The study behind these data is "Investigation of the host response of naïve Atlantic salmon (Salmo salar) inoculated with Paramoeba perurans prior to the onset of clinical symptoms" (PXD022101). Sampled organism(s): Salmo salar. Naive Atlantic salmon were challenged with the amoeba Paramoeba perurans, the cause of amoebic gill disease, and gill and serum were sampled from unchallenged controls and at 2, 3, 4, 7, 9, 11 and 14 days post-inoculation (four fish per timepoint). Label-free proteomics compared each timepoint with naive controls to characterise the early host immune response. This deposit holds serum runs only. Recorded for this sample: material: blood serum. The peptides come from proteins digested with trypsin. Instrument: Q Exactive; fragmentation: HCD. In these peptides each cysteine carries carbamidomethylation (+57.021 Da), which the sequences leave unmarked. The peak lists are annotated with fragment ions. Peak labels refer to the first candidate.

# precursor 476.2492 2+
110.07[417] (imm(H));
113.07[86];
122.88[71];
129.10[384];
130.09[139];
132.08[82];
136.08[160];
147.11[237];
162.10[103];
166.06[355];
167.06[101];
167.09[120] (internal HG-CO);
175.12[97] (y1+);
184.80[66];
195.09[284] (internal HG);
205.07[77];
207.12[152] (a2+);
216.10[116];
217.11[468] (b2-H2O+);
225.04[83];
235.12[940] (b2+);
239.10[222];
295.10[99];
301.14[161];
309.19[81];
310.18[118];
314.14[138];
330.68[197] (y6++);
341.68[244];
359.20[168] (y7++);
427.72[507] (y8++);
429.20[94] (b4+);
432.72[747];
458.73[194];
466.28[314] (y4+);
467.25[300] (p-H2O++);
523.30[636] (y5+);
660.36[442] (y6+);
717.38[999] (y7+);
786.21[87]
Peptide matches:
1) PHGHGPPPR, 0.99
Theoretical neutral mass: 950.4835 Da; Backbone bonds with an ion: 6 of 8; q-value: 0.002; From protein: Alpha-2-HS-glycoprotein 1 (ahsg1, A0A1S3KKE9); Position in protein: 368-376; Protein's organism: Salmo salar; Precursor neutral mass: 950.484 Da